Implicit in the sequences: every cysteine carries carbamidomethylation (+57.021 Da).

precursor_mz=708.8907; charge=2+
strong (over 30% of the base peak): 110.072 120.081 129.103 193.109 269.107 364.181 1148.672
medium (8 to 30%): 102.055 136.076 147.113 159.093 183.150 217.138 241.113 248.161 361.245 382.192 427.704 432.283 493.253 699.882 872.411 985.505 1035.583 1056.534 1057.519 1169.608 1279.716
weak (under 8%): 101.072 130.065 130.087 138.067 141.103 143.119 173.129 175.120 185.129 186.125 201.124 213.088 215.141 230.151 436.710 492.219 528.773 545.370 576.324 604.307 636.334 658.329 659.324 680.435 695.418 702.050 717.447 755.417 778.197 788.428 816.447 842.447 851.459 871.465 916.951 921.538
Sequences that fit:
1. HMINGFTALALTK (prob. 99%)
Modifications: none | Theoretical neutral mass: 1415.7595 Da | Cleavages seen: 10 of 12 | Protein: Adenylosuccinate synthetase isozyme 2 (ADSS2, P30520) | Protein positions: 350-362 | Organism: Homo sapiens | Neutral mass: 1415.767 Da
Interpreted peaks: 110.072: Imm-H, 120.081: Imm-F, 129.103: y1-H2O, 130.087: y1-NH3, 147.113: y1, 185.129: internal AL, 215.141: internal LT, 230.151: y2-H2O, 241.113: a2, 248.161: y2, 269.107: b2, 361.245: y3, 364.181: b3-H2O, 382.192: b3, 427.704: b8-H2O²⁺, 432.283: y4, 436.710: b8²⁺, 493.253: b9²⁺, 528.773: b10²⁺, 545.370: y5, 699.882: p-H2O²⁺, 717.447: y7, 872.411: b8, 921.538: y9, 985.505: b9, 1035.583: y10, 1056.534: b10, 1148.672: y11, 1169.608: b11, 1279.716: y12

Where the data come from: Organism of origin: Homo sapiens. Conditions of this sample: material: glioblastoma cell line cells. Fragmentation | HCD.